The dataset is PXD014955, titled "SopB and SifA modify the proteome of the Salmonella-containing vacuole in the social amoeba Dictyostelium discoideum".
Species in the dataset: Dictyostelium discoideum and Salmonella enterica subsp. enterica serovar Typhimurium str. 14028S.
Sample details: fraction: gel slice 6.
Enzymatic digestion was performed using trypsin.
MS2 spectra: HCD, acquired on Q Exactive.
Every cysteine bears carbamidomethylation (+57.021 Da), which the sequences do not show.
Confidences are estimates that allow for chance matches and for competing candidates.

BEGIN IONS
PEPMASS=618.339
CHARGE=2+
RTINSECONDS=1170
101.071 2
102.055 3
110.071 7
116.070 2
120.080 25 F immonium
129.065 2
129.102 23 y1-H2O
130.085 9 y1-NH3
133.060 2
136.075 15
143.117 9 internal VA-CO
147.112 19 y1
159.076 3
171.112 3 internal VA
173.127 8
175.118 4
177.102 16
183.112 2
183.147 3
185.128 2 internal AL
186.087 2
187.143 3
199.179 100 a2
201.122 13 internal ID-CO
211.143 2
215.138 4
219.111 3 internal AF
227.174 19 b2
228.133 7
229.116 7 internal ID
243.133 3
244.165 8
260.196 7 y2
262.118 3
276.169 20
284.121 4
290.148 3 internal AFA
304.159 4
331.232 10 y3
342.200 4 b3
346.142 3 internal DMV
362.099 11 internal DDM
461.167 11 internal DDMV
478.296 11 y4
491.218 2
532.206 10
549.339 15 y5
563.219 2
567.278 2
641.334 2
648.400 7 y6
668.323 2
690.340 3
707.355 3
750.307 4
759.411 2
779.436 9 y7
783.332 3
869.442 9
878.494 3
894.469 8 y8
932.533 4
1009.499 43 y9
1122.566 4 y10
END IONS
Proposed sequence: LIDDMVAFALK
Reliability: near certain
PTMs: none | Formula: C57H94N12O16S | Intensity explained: 68% | Protein: Isocitrate dehydrogenase [NADP], mitochondrial (idhM, Q75JR2) | Residues: 271-281 | Protein's organism: Dictyostelium discoideum | Precursor neutral mass: 1234.663 Da | Order not shown by the fragments: none